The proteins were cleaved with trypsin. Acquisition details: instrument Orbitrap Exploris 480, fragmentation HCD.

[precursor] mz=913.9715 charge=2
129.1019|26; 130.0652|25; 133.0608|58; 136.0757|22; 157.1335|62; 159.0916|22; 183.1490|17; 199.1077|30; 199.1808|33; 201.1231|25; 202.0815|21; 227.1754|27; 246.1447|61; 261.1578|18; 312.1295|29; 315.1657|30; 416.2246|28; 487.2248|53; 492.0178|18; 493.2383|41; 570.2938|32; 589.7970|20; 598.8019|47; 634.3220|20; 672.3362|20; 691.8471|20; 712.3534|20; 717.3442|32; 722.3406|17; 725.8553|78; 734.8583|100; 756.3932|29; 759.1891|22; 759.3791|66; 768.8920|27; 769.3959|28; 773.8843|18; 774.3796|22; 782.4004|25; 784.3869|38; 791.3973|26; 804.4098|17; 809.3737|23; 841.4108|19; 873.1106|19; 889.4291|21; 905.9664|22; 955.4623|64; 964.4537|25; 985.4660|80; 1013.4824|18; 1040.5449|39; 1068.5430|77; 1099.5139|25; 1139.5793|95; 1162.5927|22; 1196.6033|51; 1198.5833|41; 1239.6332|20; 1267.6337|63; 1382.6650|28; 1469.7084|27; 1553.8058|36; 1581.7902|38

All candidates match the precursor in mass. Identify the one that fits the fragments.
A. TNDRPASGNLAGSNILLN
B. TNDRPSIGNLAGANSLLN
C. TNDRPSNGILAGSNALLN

B - TNDRPSIGNLAGANSLLN. Looking at matched b and y ions, we get 6 for A, 16 for B and 12 for C.

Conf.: very high, 99%
Ions assigned: 133.0608 = y1, 199.1808 = internal LL-CO, 201.1231 = internal SI, 202.0815 = internal NS, 227.1754 = internal LL, 246.1447 = y2, 315.1657 = internal NSL, 487.2248 = b4, 570.2938 = b11^2, 589.7970 = b12-H2O^2, 598.8019 = b12^2, 634.3220 = b13^2, 725.8553 = b15-H2O^2, 734.8583 = b15^2, 756.3932 = a7, 782.4004 = b16-H2O^2, 784.3869 = b7, 791.3973 = b16^2, 841.4108 = b8, 955.4623 = b9, 1040.5449 = a10, 1068.5430 = b10, 1139.5793 = b11, 1196.6033 = b12, 1239.6332 = a13, 1267.6337 = b13, 1553.8058 = a16, 1581.7902 = b16